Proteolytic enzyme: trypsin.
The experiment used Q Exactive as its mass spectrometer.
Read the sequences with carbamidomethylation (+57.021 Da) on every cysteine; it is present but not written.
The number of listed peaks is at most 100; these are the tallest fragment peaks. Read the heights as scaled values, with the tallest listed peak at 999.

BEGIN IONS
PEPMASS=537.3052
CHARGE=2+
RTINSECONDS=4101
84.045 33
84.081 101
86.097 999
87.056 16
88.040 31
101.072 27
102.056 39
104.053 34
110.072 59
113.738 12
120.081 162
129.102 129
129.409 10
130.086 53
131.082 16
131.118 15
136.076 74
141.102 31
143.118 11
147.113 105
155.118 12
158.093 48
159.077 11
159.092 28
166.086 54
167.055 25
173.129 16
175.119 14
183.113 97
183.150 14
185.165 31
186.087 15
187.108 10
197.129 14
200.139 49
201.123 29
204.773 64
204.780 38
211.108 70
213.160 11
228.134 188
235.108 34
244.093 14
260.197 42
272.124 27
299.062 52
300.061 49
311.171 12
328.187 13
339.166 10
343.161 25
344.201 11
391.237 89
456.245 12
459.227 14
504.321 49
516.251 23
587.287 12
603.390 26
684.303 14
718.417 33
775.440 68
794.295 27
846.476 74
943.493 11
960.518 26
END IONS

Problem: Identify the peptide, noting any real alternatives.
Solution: LNAGDVIMLK
Chance of being right: 99%

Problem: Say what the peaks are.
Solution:
ion	m/z
imm(K-NH3)	84.08
imm(L/I)	86.10
imm(N)	87.06
imm(D)	88.04
imm(M)	104.05
y1-H2O	129.10
y1-NH3	130.09
y1	147.11
int. NA-CO	158.09
int. VI-CO	185.17
int. NA	186.09
a2	200.14
b2-NH3	211.11
int. VI	213.16
b2	228.13
int. AGD	244.09
y2	260.20
int. GDV	272.12
int. DVI	328.19
b4-NH3	339.17
int. AGDV	343.16
int. VIM	344.20
y3	391.24
int. DVIM	459.23
y4	504.32
y5	603.39
y6	718.42
y7	775.44
y8	846.48
y9-NH3	943.49
y9	960.52

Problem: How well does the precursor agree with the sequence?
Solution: The computed m/z is 537.3048; the error is therefore +0.7 ppm.

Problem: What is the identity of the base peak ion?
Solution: The ion at m/z 86.097 is imm(L/I), corresponding to the immonium ion of leucine or isoleucine.

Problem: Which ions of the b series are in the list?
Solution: b2.

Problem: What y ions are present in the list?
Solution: y1, y2, y3, y4, y5, y6, y7, y8 and y9.